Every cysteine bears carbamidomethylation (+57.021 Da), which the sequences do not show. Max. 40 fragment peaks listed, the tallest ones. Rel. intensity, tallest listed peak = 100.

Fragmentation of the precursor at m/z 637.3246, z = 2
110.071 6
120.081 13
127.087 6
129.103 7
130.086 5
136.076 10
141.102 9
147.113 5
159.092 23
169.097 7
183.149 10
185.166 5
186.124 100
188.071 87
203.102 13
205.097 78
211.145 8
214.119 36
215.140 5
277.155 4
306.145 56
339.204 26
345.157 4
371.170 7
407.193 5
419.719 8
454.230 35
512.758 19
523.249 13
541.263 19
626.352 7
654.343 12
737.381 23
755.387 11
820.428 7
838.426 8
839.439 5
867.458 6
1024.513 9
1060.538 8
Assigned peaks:
205.097  y1
306.145  y2
407.193  y3
1060.538  y9
214.119  b2
867.458  b8
186.124  a2
183.149  int. PL-CO
203.102  int. TT
211.145  int. PL
215.140  int. IT
339.204  int. PLQ
454.230  int. PLQD
541.263  int. PLQDS
654.343  int. PLQDSI
159.092  immonium W
ID: NVPLQDSITTW
Reliability: moderate
Could also be: none
Precursor neutral mass: 1272.635 Da

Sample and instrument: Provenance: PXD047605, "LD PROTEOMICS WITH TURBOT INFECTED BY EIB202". Taxonomy: Scophthalmus maximus. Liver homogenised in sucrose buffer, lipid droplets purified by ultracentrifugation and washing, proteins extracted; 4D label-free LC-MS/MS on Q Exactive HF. Experimental condition: material: liver lipid droplets; time: 48 hours post-injection; treatment: PBS injection (control). Proteolysis was carried out with trypsin. Run on Q Exactive HF, fragmented with HCD.